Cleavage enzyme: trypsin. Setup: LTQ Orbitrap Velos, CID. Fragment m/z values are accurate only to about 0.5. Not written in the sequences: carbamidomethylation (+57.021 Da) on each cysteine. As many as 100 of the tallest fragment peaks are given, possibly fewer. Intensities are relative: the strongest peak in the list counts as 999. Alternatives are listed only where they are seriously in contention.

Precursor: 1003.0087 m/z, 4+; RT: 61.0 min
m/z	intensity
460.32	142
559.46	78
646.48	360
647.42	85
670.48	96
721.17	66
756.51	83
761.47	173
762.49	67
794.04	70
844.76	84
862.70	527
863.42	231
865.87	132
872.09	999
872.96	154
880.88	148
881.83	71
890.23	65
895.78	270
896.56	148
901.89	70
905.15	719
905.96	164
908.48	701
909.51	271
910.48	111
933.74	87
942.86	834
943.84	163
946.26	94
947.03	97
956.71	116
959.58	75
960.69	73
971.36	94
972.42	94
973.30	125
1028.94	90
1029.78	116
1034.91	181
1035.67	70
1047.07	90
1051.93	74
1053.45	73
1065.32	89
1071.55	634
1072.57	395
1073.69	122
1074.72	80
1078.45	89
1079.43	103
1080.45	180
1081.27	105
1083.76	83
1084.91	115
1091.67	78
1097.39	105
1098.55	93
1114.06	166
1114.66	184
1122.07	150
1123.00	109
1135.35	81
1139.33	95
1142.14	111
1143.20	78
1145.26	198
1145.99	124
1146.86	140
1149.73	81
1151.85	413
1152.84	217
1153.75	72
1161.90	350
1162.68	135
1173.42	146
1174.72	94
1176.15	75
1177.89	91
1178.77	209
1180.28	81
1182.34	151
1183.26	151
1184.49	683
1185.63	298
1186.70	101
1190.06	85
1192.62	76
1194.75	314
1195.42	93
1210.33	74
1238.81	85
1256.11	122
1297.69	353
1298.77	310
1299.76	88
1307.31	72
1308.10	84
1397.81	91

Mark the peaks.
y4 460.32
y5 +V 559.46
y6 +S 646.48
y7 +D 761.47
y8 +F 908.48
y9 +Y 1071.55
y10 +L 1184.49
y11 +L 1297.69
y17^2 959.58
y30^3 1151.85
y31^3 +K 1194.75
b6 670.48
b20^2 1161.90
b21^2 +G 1190.06
b22^2 +P 1238.81
b23^2 +H 1307.31
b23^3 872.09
b24^3 +V 905.15
b25^3 +L 942.86
y9-18 1053.45
y6 isotope 647.42
y7 isotope 762.49
y8 isotope 909.51
y9 isotope 1072.57
y10 isotope 1185.63
y11 isotope 1298.77

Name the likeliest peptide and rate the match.
ADLEKLTSLSDRYVSHFETEGPHVLLYFDSVPTSR (prob. 0.99)